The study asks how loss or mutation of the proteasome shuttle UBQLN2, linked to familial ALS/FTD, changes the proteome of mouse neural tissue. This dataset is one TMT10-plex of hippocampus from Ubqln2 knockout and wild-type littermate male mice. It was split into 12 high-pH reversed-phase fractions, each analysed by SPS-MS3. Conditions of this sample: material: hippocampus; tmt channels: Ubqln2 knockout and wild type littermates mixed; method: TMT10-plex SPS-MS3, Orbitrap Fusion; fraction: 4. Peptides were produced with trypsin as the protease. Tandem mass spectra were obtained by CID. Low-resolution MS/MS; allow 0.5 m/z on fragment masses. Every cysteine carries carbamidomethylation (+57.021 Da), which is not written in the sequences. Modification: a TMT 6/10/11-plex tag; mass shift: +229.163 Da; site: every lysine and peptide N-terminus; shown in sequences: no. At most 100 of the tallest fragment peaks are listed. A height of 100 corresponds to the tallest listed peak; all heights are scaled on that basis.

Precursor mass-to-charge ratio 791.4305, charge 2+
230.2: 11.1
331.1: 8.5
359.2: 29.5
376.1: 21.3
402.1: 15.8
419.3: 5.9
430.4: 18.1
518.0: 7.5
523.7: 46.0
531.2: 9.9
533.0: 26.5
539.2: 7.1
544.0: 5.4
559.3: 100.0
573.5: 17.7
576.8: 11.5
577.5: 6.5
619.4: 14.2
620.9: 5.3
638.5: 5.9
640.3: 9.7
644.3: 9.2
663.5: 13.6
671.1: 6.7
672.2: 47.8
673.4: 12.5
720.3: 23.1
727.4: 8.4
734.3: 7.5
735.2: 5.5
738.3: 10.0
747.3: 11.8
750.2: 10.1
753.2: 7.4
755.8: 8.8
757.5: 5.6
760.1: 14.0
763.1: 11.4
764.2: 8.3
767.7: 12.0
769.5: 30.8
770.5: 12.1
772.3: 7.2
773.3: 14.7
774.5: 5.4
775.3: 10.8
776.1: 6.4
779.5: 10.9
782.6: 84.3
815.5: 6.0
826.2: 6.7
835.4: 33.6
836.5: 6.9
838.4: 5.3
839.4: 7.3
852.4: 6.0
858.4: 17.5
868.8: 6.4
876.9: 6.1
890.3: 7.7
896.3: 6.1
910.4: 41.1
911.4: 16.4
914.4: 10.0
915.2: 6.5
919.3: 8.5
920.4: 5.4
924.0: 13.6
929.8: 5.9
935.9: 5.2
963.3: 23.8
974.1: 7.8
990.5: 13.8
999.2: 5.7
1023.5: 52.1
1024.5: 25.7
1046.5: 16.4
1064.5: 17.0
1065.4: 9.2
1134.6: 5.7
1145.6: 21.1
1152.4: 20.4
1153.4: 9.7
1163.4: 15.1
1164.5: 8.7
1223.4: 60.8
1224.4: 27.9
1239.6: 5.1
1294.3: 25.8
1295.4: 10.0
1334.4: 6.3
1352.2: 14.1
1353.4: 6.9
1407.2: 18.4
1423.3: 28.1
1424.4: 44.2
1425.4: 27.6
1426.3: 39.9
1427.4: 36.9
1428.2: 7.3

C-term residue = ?
R = arginine.

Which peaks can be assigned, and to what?
331.1 [a1+]; 359.2 [b1+]; 402.1 [a2+ or y3-NH3+]; 419.3 [y3+]; 518.0 [y4+]; 531.2 [a3+]; 559.3 [b3+]; 576.8 [y9++]; 619.4 [y5+]; 644.3 [a4+]; 672.2 [b4+]; 673.4 [b4+ iso1]; 747.3 [y6+]; 782.6 [p-H2O++]; 835.4 [b5+]; 836.5 [b5+ iso1]; 910.4 [y7+]; 911.4 [y7+ iso1]; 963.3 [b6+]; 1023.5 [y8+]; 1024.5 [y8+ iso1]; 1046.5 [b7-H2O+]; 1064.5 [b7+]; 1065.4 [b7+ iso1]; 1134.6 [y9-H2O+]; 1145.6 [b8-H2O+]; 1152.4 [y9+]; 1153.4 [y9+ iso1]; 1163.4 [b8+]; 1164.5 [b8+ iso1]; 1223.4 [y10+]; 1224.4 [y10+ iso1]

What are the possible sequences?
EAEIYQTVMLR
Certainty: secure, 99%
Not ruled out: none